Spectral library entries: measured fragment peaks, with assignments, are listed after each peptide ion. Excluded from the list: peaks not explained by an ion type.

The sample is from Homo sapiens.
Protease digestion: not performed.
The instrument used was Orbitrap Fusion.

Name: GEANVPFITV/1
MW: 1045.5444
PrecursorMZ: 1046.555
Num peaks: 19
187.072 22 b2
219.134 21 y2
258.109 17 b3
285.156 6 int(ANV)
297.122 6 int(EAN-H2O)
315.129 5 int(EAN)
332.219 15 y3
344.157 6 a4
358.213 100 int(PFI)
372.152 25 b4
443.226 15 a5
454.194 35 b5-NH3
459.260 33 int(PFIT)
471.221 45 b5
558.333 17 y5-H2O
568.276 6 b6
576.341 61 y5
800.435 9 a8
828.427 12 b8
How sure: 0.99

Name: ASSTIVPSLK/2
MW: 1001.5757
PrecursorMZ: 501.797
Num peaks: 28
129.103 8 y1-H2O
130.087 4 y1-NH3
141.066 3 b2-H2O
147.113 8 y1
159.077 11 b2
161.092 4 int(ST-CO)
167.082 3 int(PS-H2O)
171.077 5 int(ST-H2O)
185.093 5 int(PS)
189.087 10 int(ST)
197.129 5 int(VP)
228.098 6 b3-H2O
260.197 9 y2
266.150 6 int(VPS-H2O)
280.166 9 int(PSL-H2O)
284.161 13 int(VPS)
298.177 6 int(PSL)
302.172 4 int(STI)
329.146 5 b4-H2O
329.218 3 y3-H2O
347.229 9 y3
426.272 9 y4-H2O
444.282 100 y4
525.342 6 y5-H2O
543.351 49 y5
656.435 23 y6
757.484 12 y7
844.515 15 y8
How sure: 0.99

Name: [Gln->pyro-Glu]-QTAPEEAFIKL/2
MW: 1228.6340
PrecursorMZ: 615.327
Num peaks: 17
102.055 4 immonium E
120.081 43 immonium F
132.102 8 y1
242.187 9 y2-H2O
260.198 95 y2
356.146 100 int(PEE)
427.184 76 int(APEE)
473.767 34 y8^2
502.336 70 y4-H2O
510.220 11 b5
520.354 10 y4
574.253 43 int(PEEAF)
639.267 13 b6
687.338 40 int(PEEAFI)
720.432 31 y6
849.473 32 y7
946.524 45 y8
How sure: 0.99

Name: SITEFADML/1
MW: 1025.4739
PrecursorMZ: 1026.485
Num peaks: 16
173.129 68 a2
201.124 49 b2
245.129 7 y2-H2O
263.144 6 y2
302.171 47 b3
334.140 100 int(FAD)
378.166 60 y3
413.204 85 b4-H2O
431.217 27 b4
449.206 8 y4
463.184 6 int(EFAD)
550.290 8 a5
560.274 23 b5-H2O
578.281 10 b5
631.312 13 b6-H2O
746.339 9 b7-H2O
How sure: 0.99